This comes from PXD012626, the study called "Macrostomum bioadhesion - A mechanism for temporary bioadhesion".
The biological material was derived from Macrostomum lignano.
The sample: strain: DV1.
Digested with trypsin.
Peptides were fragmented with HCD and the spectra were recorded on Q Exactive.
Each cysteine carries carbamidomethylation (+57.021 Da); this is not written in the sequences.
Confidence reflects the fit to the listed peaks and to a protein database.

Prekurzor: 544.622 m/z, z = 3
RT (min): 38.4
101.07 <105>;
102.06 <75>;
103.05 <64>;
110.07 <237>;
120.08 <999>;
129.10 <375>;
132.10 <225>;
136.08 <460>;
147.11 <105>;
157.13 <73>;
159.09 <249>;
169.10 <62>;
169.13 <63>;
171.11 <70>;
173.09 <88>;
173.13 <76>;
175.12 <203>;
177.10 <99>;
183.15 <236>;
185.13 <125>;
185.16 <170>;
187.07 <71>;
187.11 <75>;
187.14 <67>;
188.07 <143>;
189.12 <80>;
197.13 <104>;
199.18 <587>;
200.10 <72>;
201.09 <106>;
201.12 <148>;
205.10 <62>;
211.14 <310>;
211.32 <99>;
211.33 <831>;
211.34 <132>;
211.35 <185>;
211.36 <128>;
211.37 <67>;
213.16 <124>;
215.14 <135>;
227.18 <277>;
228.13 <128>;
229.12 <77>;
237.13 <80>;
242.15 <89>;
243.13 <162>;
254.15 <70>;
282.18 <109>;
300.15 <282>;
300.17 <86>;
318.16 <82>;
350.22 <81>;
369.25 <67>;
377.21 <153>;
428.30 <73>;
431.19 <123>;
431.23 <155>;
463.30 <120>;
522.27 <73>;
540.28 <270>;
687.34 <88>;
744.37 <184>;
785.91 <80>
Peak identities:
110.07 → H immonium
120.08 → F immonium
136.08 → Y immonium
175.12 → y1
185.16 → a2
213.16 → b2
350.22 → internal-VIH
377.21 → y3
463.30 → b4
522.27 → y4-H2O
540.28 → y4
687.34 → y5
744.37 → y6
Assignment: LVIHVGDGPGFYTTR (99%)
Theoretical neutral mass: 1630.8467 Da
Bonds covered: 7 of 14
Precursor neutral mass: 1630.844 Da